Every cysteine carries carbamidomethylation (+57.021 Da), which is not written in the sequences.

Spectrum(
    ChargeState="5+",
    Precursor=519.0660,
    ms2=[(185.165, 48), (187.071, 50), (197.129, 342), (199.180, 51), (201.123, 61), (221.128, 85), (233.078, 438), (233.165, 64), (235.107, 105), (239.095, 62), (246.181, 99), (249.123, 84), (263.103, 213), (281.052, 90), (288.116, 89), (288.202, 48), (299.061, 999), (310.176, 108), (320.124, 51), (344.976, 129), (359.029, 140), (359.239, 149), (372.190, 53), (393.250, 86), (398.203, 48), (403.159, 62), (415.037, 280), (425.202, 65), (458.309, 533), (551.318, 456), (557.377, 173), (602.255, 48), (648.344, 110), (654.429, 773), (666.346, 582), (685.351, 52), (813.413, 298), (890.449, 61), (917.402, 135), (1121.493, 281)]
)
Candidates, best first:
1) TFSHELSDFGLESTTGEVPVVAIR	90%
PTMs: none; Calculated monoisotopic mass: 2590.2915 Da; Precursor mass error: +0.8 ppm; Matched intensity: 31%; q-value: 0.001; Source protein: Protein disulfide-isomerase A3 (Pdia3, P27773); Protein positions: 306-329; Species: Mus musculus; Precursor neutral mass: 2590.294 Da; Residues the ladder does not order: T1-F2, S3-E5, L6-D8, F9-G10, L11-V18, I23-R24
Labelled peaks: {"221.13": "a2", "249.12": "b2", "288.20": "y2", "320.12": "DFG internal", "359.24": "y3", "458.31": "y4", "557.38": "y5", "602.26": "b5", "654.43": "y6", "917.40": "b8", "1121.49": "b10"}

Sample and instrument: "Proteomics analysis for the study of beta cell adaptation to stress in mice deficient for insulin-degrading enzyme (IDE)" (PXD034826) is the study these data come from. Sample from Mus musculus. Experimental condition: strain: NOD; material: pancreatic islets. Peptides were generated by digestion with trypsin. Tandem mass spectra were obtained on timsTOF. These are deconvoluted peaks, so an ion of higher charge, the precursor included, can appear at its 1+ m/z.